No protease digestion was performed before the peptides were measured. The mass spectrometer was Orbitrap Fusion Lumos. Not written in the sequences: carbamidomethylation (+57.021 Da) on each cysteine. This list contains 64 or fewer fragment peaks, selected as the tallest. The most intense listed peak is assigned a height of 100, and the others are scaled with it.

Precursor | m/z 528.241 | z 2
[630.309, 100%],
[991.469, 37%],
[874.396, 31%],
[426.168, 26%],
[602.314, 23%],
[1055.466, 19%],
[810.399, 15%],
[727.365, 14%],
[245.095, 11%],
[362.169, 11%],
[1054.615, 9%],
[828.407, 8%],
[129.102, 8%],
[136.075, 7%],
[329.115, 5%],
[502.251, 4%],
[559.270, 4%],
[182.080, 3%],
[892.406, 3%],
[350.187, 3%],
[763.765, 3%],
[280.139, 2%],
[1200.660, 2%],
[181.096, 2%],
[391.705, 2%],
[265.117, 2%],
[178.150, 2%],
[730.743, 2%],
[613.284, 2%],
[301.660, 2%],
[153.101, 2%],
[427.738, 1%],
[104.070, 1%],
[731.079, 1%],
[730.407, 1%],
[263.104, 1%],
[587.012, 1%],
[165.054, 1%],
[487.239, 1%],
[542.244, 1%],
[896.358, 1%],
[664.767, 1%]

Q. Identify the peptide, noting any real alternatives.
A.
1. (pyro)-QPRHGAPM(ox)Y (confidence 99%)

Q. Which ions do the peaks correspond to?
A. Y immonium at 136.075 | a2 at 181.096 | y1 at 182.080 | int(PM(ox)) at 245.095 | y2-CH4SO at 265.117 | b5++ at 280.139 | y2 at 329.115 | y3-CH4SO at 362.169 | y3 at 426.168 | b4 at 502.251 | b5-NH3 at 542.244 | b5 at 559.270 | a6 at 602.314 | b6-NH3 at 613.284 | b6 at 630.309 | b7 at 727.365 | b8-CH4SO at 810.399 | b8 at 874.396 | precursor at 1055.466